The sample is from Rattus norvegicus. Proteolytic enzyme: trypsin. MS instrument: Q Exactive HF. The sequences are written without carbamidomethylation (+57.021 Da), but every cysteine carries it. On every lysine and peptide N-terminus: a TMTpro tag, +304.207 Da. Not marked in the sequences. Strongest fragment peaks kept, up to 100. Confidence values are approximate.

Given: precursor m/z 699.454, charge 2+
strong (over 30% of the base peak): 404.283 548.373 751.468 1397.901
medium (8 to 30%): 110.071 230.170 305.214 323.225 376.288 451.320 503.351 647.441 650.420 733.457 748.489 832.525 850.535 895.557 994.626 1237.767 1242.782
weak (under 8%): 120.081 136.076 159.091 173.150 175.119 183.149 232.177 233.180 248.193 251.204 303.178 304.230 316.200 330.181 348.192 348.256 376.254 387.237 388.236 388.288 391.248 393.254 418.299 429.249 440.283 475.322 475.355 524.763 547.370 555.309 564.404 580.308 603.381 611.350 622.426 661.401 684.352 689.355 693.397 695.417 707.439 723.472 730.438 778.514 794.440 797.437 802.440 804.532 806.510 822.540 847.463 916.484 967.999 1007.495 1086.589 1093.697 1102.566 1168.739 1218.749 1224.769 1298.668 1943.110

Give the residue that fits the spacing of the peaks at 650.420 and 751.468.
The difference is 101.048, which corresponds to threonine (T), residue mass 101.048.

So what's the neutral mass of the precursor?
1396.893 Da, obtained as 2 × (m/z − 1.00728).

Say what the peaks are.
451.32 y(1)
548.37 y(2)
647.44 y(3)
748.49 y(4)
895.56 y(5)
994.63 y(6)
404.28 b(1)
503.35 b(2)
650.42 b(3)
751.47 b(4)
850.54 b(5)
733.46 b(4)-H2O
832.53 b(5)-H2O
376.29 a(1)
475.36 a(2)
622.43 a(3)
723.47 a(4)
822.54 a(5)
1397.90 precursor
330.18 internal VFT-H2O
348.19 internal VFT
120.08 imm(F)
305.21 tag ion

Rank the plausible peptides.
VVFTVPK (0.99)

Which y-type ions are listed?
y1, y2, y3, y4, y5 and y6.

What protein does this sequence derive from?
Membrane-associated guanylate kinase, WW and PDZ domain-containing protein 1 (Magi1, Q4L1J4), residues 924 to 930 (other genes whose proteins hold it: 1).